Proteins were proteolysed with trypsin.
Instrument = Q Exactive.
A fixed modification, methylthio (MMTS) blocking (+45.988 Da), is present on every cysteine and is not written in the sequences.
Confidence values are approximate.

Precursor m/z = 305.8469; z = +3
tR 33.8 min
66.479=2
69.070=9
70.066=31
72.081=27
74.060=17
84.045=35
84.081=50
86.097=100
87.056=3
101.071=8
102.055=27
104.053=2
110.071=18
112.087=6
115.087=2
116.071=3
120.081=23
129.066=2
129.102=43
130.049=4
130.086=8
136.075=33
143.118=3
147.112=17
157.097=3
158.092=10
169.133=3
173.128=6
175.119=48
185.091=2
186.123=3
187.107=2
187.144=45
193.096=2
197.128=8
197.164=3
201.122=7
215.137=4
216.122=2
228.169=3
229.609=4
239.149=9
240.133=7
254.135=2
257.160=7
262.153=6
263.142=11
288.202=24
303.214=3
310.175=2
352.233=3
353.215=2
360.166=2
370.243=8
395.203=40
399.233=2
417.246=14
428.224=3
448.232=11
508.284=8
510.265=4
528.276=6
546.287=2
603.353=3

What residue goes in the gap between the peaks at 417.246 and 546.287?
Observed 129.041, residue mass 129.043, matched to glutamate (E).

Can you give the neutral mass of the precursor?
914.519 Da, calculated as (m/z − 1.00728) × 3.

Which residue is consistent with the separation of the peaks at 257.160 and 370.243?
Between the peaks lies a gap of 113.083, matching leucine or isoleucine (L/I), for which the residue mass is 113.084.

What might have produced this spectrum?
1. KQLEEIR (confidence 0.99)

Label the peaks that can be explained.
84.045 [immonium E-H2O] | 84.081 [immonium K-NH3] | 86.097 [immonium L/I] | 101.071 [immonium Q] | 102.055 [immonium E] | 112.087 [immonium R-NH3] | 120.081 [b2-H2O^2+] | 158.092 [y1-NH3] | 175.119 [y1] | 239.149 [b2-H2O] | 240.133 [b2-NH3] | 257.160 [b2] | 288.202 [y2] | 352.233 [b3-H2O] | 353.215 [b3-NH3] | 370.243 [b3] | 399.233 [y3-H2O] | 417.246 [y3] | 528.276 [y4-H2O] | 546.287 [y4]

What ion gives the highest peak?
The peak at m/z 86.097 is assigned to immonium L/I, which represents the immonium ion of leucine or isoleucine.

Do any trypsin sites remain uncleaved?
The number of missed sites is 1: after K1.